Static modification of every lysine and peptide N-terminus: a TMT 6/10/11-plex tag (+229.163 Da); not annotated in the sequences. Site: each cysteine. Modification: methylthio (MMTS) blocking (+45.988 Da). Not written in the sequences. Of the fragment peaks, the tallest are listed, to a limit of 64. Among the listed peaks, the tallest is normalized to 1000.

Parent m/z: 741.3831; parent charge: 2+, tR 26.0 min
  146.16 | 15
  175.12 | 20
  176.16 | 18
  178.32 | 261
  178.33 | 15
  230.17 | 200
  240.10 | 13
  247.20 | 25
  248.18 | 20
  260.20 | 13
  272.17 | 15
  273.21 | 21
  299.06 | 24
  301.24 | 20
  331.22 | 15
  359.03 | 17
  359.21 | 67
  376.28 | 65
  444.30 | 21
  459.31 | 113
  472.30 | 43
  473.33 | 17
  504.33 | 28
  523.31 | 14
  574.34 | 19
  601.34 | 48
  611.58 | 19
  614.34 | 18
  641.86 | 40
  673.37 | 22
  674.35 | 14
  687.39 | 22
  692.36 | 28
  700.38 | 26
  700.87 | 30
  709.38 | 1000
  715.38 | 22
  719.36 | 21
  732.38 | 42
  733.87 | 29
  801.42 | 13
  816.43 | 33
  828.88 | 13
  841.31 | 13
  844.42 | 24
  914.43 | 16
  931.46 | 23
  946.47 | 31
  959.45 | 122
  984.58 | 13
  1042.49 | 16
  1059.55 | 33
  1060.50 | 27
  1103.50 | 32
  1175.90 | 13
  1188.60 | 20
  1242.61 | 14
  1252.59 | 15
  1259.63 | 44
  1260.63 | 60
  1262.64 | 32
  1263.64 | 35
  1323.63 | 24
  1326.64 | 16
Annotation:
y(1)	376.28
y(2)	523.31
b(1)	359.21
b(2)	472.30
b(3)	601.34
b(4)	715.38
b(5)	844.42
b(6)	959.45
y(2)-CH4SO	459.31
y(3)-CH4SO	574.34
y(6)-CH4SO	946.47
y(7)-CH4SO	1059.55
b(7)-CH4SO	1042.49
a(1)	331.22
a(2)	444.30
a(4)	687.39
a(5)	816.43
a(6)	931.46
precursor-CH4SO²⁺	709.38
precursor-H2O²⁺	732.38
tag ion	230.17
Matches:
#1 EIENEDM(+15.99)K [0.99]
Modified residues: oxidation on M7 | Formula: C56[13C]8H106N12[15N]2O23S | Precursor error: +2.1 ppm | Explained intensity: 62% | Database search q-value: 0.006 | Precursor neutral mass: 1480.752 Da

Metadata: This one is from Mus musculus. Sample conditions: strain: C57BL/6J; material: quadriceps muscle; extract: TiO2 phosphopeptide enrichment (acetyl-lysine flow-through); sex: male; mixed groups: young, aged, aged + Corylin, pooled reference. Protein digestion was performed with trypsin. The instrument was Orbitrap Fusion Lumos.